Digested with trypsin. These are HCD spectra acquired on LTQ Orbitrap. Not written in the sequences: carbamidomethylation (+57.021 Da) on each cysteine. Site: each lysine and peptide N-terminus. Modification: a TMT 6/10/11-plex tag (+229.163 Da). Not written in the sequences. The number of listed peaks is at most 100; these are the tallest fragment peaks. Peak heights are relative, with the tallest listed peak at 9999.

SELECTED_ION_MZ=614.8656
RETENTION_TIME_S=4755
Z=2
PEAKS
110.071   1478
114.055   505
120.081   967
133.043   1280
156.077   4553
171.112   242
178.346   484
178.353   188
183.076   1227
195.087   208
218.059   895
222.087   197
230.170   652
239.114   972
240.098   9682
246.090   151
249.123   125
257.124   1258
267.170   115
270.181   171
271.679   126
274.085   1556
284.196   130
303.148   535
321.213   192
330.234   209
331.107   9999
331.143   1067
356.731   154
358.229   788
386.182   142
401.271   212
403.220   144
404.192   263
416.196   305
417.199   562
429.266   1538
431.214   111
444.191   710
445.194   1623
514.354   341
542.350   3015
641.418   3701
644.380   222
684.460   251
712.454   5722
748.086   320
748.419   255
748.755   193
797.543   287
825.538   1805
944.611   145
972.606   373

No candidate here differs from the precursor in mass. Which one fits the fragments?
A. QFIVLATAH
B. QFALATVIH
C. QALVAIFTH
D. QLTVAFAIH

The answer is C.

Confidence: almost certain
Peak labels:
m/z 110.071: imm(H)
m/z 120.081: imm(F)
m/z 156.077: y_1
m/z 171.112: VA internal
m/z 230.170: whole tag
m/z 239.114: y_2-H2O
m/z 249.123: FT internal
m/z 257.124: y_2
m/z 284.196: ALV internal
m/z 330.234: a_1
m/z 358.229: b_1
m/z 386.182: y_3-H2O
m/z 401.271: a_2
m/z 404.192: y_3
m/z 429.266: b_2
m/z 514.354: a_3
m/z 542.350: b_3
m/z 641.418: b_4
m/z 684.460: a_5
m/z 712.454: b_5
m/z 797.543: a_6
m/z 825.538: b_6
m/z 944.611: a_7
m/z 972.606: b_7